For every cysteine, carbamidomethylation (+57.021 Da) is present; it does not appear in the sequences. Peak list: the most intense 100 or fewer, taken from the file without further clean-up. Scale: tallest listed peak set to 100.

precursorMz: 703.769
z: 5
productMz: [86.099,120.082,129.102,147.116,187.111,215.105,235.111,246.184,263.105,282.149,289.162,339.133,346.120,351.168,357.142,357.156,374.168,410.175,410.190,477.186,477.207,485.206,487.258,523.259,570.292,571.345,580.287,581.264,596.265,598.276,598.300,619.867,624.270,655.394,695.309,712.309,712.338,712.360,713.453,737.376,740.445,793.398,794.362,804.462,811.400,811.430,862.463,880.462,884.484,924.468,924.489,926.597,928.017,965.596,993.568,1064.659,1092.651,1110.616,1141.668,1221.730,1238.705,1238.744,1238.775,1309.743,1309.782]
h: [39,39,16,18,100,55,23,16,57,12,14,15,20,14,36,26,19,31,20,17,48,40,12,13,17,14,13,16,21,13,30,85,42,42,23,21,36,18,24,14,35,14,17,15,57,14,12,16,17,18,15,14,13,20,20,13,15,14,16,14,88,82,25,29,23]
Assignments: 86.099 -> imm(L/I), 120.082 -> imm(F), 129.102 -> y(1)-H2O, 147.116 -> y(1), 187.111 -> a(2), 215.105 -> b(2), 235.111 -> int. FD-CO, 246.184 -> y(2), 263.105 -> int. FD, 346.120 -> int. CQG, 357.142 -> int. PGSD, 410.175 -> int. FDF, 477.207 -> b(4), 523.259 -> int. FDFI, 571.345 -> y(11) 2+, 619.867 -> y(12) 2+, 624.270 -> b(5), 655.394 -> y(13) 2+, 713.453 -> y(7), 740.445 -> y(15) 2+, 804.462 -> y(16) 2+, 884.484 -> y(17) 2+, 926.597 -> y(9), 928.017 -> y(18) 2+, 1141.668 -> y(11), 1238.705 -> y(12), 1309.743 -> y(13)
Potential peptides:
1. DVFDFIPGSDQLNVISCQGLAPSQGRPGLSLVK	probable
PTMs: only the fixed ones | Elemental formula: C155H248N42O49S | Theoretical neutral mass: 3513.7926 Da | Matched intensity: 54% | Bonds covered: 14 of 32 | Organism: Homo sapiens | Stretches of unproven order: D1-V2, F3-D4, I6-I15, G19-L20, S23-Q24, G25-R26, P27-L31

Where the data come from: Derived from Homo sapiens. Digest: trypsin. The mass spectrometer used for acquisition was TripleTOF 5600.